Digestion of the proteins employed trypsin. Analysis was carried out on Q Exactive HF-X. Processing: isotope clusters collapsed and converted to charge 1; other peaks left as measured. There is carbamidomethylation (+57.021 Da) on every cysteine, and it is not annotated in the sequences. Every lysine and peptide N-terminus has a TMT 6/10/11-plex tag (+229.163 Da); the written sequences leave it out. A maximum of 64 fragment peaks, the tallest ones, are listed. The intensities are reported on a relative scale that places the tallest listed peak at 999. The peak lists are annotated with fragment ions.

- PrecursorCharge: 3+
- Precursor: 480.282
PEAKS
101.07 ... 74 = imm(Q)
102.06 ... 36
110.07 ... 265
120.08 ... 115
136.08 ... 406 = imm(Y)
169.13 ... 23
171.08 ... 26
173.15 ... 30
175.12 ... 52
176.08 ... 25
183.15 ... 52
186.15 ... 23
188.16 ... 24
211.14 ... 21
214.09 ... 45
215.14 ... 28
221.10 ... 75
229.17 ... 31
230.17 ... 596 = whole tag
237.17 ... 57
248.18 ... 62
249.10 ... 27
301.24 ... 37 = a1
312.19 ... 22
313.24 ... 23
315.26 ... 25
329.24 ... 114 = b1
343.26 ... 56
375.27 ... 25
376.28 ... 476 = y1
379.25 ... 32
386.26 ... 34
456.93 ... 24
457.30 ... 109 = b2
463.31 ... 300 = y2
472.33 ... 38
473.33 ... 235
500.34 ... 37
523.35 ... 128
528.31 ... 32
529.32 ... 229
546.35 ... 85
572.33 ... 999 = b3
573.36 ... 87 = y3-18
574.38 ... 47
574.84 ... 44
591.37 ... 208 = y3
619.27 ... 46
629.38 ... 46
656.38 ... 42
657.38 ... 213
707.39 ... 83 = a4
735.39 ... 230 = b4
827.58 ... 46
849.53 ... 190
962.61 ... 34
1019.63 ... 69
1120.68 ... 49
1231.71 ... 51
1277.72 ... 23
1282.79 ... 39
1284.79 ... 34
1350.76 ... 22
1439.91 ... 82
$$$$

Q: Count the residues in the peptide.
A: Residues: 8.

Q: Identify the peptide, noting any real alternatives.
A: VQDYIQSK (confidence 0.99)

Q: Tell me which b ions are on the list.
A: b1, b2, b3 and b4.

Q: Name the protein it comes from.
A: 6-phosphofructo-2-kinase/fructose-2,6-bisphosphatase 2 (PFKFB2, O60825), residues 230 to 237.

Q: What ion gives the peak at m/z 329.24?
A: At m/z 329.24: b1, corresponding to the first residue (V), charge 1+.

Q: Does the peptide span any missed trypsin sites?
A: No.